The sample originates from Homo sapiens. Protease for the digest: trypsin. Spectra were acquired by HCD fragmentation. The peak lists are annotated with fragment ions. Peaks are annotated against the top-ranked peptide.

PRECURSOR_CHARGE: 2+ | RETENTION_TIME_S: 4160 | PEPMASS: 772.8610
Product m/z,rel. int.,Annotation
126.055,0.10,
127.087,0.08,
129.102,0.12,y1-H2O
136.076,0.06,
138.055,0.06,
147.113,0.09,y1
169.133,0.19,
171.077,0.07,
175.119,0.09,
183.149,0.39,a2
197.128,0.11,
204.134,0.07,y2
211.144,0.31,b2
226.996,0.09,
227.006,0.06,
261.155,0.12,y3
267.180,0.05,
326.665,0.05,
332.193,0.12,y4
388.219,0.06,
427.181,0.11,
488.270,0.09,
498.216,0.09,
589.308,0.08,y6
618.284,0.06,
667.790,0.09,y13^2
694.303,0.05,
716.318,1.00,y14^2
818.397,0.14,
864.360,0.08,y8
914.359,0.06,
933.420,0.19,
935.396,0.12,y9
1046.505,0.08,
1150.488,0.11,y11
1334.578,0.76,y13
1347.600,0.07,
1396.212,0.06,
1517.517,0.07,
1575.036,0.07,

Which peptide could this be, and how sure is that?
LPPSSQAC(cam)DAWAGGK, 99%

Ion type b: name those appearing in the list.
b2.

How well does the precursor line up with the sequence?
The calculated m/z is 772.8617, so the error is -1.0 ppm.

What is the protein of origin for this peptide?
Diacylglycerol kinase theta (DGKQ, P52824), residues 350 to 364.

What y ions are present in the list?
y1, y2, y3, y4, y6, y8, y9, y11, y13 and y14.